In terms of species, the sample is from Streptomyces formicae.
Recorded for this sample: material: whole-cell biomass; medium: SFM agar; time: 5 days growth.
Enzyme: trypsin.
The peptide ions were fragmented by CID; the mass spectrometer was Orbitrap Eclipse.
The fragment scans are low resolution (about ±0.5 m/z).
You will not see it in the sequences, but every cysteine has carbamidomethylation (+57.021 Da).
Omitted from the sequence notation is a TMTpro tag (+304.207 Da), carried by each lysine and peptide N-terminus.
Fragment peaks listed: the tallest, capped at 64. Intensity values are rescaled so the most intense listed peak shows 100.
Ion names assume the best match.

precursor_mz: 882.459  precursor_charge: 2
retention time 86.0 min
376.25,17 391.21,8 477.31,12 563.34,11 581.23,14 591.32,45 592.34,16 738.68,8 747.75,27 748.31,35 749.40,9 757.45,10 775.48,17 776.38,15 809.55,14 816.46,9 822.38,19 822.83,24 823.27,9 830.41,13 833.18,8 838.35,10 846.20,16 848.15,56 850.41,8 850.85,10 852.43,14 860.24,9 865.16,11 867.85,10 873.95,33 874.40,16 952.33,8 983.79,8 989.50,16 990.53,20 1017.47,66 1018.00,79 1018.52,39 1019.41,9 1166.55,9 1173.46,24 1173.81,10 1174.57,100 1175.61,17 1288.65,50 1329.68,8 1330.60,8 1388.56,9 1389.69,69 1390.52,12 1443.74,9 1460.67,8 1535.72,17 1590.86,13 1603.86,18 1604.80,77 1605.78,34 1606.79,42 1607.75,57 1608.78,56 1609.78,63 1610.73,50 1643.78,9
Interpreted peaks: 989.50 y7, 1173.46 y9 +PS, 1388.56 y11 +TN, 376.25 b1 +A, 477.31 b2 +T, 591.32 b3 +N, 775.48 b5 +PS, 1166.55 b8 +PYM, 1329.68 b9 +Y, 581.23 y4-NH3, 757.45 b5-H2O, 1017.47 b7-H2O, 563.34 a3, 592.34 b3 iso1, 1330.60 b9 iso1
First choice: ATNPSPYMYLFR
Match confidence: high
Modified residues: only the fixed ones; Elemental formula: C76[13C]7H123N17[15N]2O21S; Explained intensity: 18%; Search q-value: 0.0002; From protein: Anthranilate synthase component 1 (trpE, A0A291Q6D3); Location: 270-281; Neutral mass: 1762.903 Da